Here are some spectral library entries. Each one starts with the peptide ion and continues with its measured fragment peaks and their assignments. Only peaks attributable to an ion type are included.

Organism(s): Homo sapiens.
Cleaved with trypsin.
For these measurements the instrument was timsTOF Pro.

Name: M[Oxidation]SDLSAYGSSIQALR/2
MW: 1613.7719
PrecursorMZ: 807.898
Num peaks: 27
235.075 6 b2
286.104 5 b3-64
350.103 45 b3
359.236 7 y3
387.186 5 internal DLSA
463.189 14 b4
487.299 5 y4
532.209 18 b5-18
550.218 16 b5
557.259 5 b6-64
593.261 7 a6
600.384 5 y5
603.246 16 b6-18
621.256 18 b6
687.416 14 y6
766.300 6 b7-18
774.449 29 y7
784.322 8 b7
798.890 15 precursor-18(2+)
831.468 100 y8
841.349 6 b8
994.531 73 y9
1065.567 38 y10
1152.600 55 y11
1265.679 5 y12
1266.686 5 y12 isotope
1380.706 5 y13
Confidence: near certain